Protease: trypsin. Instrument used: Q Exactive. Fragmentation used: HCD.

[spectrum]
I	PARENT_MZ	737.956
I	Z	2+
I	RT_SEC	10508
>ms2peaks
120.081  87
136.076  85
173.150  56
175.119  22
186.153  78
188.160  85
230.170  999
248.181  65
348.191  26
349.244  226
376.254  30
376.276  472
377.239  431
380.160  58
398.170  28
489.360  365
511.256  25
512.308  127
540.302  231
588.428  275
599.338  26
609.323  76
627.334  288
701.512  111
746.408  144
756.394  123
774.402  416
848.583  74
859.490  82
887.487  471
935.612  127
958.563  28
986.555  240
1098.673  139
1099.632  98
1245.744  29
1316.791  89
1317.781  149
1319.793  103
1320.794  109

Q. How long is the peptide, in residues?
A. 8 amino acid residues.

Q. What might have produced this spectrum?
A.
* [+229.1629]-FYSFLVLK[+229.1629] (high)

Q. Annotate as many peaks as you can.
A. y1 at 376.276, y2 at 489.360, y3 at 588.428, y4 at 701.512, y5 at 848.583, y6 at 935.612, y7 at 1098.673, b1 at 377.239, b2 at 540.302, b3 at 627.334, b4 at 774.402, b5 at 887.487, b6 at 986.555, b7 at 1099.632, b3-H2O at 609.323, b4-H2O at 756.394, a1 at 349.244, a2 at 512.308, a3 at 599.338, a4 at 746.408, a5 at 859.490, a6 at 958.563, internal SFL at 348.191, internal YSF-H2O at 380.160, internal YSF at 398.170, internal YSFL at 511.256, imm. F at 120.081, imm. Y at 136.076, whole tag at 230.170

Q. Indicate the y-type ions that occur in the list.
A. y1, y2, y3, y4, y5, y6 and y7.

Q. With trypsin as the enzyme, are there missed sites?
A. Missed cleavages: none.